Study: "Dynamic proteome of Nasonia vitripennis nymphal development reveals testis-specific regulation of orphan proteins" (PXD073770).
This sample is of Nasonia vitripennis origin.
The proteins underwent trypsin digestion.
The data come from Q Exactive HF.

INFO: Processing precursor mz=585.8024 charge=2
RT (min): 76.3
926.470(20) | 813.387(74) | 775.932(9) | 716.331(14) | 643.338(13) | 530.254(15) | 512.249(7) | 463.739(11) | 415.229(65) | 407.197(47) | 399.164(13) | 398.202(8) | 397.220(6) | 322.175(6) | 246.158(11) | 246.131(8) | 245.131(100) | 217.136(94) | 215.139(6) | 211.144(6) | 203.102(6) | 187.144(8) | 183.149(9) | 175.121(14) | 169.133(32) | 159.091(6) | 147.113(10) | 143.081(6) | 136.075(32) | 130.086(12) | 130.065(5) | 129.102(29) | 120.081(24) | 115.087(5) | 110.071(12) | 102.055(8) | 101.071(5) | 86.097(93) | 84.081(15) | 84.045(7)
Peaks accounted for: 147.113 [y1 +K]; 415.229 [y4 +PNG]; 530.254 [y5 +D]; 716.331 [y6 +W]; 813.387 [y7 +P]; 407.197 [y7 2+]; 926.470 [y8 +L]; 463.739 [y8 2+]; 245.131 [b2 +IM]; 129.102 [y1-H2O]; 130.086 [y1-NH3]; 397.220 [y4-H2O]; 398.202 [y4-NH3]; 512.249 [y5-H2O]; 217.136 [a2]; 183.149 [internal-LP-CO]; 211.144 [internal-LP]; 399.164 [internal-PWD]; 84.081 [imm K-NH3]; 86.097 [imm L/I]; 159.091 [imm W]
Candidates, best first:
#1 IMLPWDPNGK [99%]
Error: -0.1 ppm
Cleavages seen: 6 of 9
From protein: 40S ribosomal protein S3 (100114225, A0A7M7GAL4)
Organism: Nasonia vitripennis
Neutral mass: 1169.590 Da